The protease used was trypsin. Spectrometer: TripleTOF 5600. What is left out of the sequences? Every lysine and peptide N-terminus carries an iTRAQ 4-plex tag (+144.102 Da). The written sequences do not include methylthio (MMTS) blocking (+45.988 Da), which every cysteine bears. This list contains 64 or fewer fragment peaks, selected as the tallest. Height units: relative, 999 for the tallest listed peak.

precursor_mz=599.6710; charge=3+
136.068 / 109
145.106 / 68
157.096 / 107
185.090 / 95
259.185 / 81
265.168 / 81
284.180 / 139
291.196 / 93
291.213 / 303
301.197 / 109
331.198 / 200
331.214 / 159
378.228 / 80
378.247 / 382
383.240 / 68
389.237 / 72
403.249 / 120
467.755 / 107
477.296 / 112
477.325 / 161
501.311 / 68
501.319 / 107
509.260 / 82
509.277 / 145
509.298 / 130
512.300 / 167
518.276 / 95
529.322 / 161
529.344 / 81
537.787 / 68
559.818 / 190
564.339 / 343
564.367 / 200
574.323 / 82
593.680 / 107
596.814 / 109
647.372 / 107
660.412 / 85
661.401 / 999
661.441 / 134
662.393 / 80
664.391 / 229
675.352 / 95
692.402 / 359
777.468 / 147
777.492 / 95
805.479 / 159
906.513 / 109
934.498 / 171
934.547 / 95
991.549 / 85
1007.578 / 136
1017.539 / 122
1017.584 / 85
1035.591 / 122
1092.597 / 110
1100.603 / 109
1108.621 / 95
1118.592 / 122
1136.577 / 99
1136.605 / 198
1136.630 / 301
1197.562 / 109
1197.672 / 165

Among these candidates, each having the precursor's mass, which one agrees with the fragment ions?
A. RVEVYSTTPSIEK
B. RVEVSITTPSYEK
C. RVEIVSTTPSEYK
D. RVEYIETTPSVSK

The answer is RVEYIETTPSVSK, option D. The b and y ion matches total 3 for A, 4 for B, 4 for C and 12 for D.

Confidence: very high
Ion assignments:
int(PS-CO)	157.096
int(PS)	185.090
b3++	265.168
y1	291.213
y5++	331.198
y2	378.247
b6++	467.755
a3	501.319
b7-H2O++	509.277
b3-NH3	512.300
b7++	518.276
b3	529.322
y4	564.339
y5	661.401
b4-NH3	675.352
a5	777.468
b5	805.479
a6	906.513
b6	934.498
b7-H2O	1017.539
b8-H2O	1118.592
b8	1136.605